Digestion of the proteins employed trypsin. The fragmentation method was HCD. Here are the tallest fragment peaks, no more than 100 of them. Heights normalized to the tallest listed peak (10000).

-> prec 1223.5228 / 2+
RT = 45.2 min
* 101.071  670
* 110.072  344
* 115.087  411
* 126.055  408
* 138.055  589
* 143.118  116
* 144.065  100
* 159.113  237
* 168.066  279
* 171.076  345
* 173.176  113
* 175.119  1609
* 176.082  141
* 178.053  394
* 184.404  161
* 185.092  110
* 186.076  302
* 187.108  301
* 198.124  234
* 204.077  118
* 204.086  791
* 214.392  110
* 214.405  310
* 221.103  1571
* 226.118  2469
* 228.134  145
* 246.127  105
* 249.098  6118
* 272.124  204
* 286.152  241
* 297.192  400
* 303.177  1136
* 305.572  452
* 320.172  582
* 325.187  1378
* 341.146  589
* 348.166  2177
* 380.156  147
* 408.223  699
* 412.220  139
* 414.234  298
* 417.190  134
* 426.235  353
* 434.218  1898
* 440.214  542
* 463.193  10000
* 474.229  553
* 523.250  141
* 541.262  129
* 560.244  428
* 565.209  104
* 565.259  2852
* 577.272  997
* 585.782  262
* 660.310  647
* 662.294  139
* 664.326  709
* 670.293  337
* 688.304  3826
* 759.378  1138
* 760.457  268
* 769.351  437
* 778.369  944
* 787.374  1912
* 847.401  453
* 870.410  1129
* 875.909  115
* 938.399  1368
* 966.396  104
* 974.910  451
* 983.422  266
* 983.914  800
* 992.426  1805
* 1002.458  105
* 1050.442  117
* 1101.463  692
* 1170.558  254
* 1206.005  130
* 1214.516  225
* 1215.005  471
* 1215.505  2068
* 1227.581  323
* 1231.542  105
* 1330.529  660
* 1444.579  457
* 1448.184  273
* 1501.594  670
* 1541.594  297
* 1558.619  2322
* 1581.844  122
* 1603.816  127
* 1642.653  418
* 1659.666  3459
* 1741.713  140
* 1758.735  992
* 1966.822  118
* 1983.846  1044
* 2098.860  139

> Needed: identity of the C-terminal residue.
The residue is arginine (R).

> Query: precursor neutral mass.
2445.031 Da, the result of (m/z minus 1.00728) times 2.

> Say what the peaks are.
175.119 y1; 303.177 y2; 434.218 y3; 565.259 y4; 664.326 y5; 778.369 y6; 938.399 y7; 1101.463 y8; 1215.505 y9; 1330.529 y10; 1444.579 y11; 1501.594 y12; 1558.619 y13; 1659.666 y14; 1758.735 y15; 1983.846 y17; 992.426 y17 2+; 2098.860 y18; 249.098 b2; 348.166 b3; 463.193 b4; 560.244 b5; 688.304 b6; 787.374 b7; 1002.458 b10; 1231.542 b12; 286.152 y2-NH3; 417.190 y3-NH3; 1541.594 y13-NH3; 1642.653 y14-NH3; 1741.713 y15-NH3; 1966.822 y17-NH3; 983.422 y17-H2O 2+; 983.914 y17-NH3 2+; 670.293 b6-H2O; 870.410 b8-H2O; 221.103 a2; 320.172 a3; 660.310 a6; 759.378 a7; 1214.516 p-H2O 2+; 1215.005 p-NH3 2+; 198.124 int(PQ-CO); 226.118 int(PQ); 228.134 int(QV); 325.187 int(PQV); 341.146 int(DPQ); 426.235 int(PQVT); 440.214 int(VDPQ); 101.071 immonium Q; 110.072 immonium H

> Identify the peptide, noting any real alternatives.
(-17.03)-QHVDPQVTGGNDNYC(+57.02)NVMMQR (confidence 0.99)